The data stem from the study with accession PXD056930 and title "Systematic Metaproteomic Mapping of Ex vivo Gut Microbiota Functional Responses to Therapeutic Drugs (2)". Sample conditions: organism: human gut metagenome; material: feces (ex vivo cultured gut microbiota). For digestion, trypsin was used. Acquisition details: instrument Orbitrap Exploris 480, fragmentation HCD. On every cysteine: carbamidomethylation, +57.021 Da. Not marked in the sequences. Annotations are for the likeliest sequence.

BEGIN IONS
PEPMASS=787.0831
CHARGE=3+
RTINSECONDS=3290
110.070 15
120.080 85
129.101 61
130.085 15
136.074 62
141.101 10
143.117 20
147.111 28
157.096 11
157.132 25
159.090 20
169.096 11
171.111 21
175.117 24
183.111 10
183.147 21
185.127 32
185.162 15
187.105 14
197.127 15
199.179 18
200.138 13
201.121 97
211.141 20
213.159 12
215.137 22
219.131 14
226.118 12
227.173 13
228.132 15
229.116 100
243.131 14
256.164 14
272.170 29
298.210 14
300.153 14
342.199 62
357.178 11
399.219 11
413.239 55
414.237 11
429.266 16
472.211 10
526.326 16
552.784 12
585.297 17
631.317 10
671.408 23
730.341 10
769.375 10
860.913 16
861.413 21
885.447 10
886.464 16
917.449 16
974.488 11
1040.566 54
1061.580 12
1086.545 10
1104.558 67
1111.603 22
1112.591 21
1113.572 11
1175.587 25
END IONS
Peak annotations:
175.117: y_1+
1104.558: y_9+
552.784: y_9++
1175.587: y_10+
860.913: y_15++
917.449: y_16++
229.116: b_2+
342.199: b_3+
413.239: b_4+
1040.566: y_9-CH4SO+
1086.545: y_9-H2O+
1111.603: y_10-CH4SO+
885.447: y_16-CH4SO++
201.121: a_2+
298.210: internal IIA
861.413: y_15++ 13C
Call: DIIAILGMDELAPEDKLTVM[+15.9949]R (90%)
Calculated monoisotopic mass: 2358.2175 Da | Error: +4.2 ppm | Explained intensity: 40% | Bonds covered: 8 of 20 | Measured neutral mass: 2358.227 Da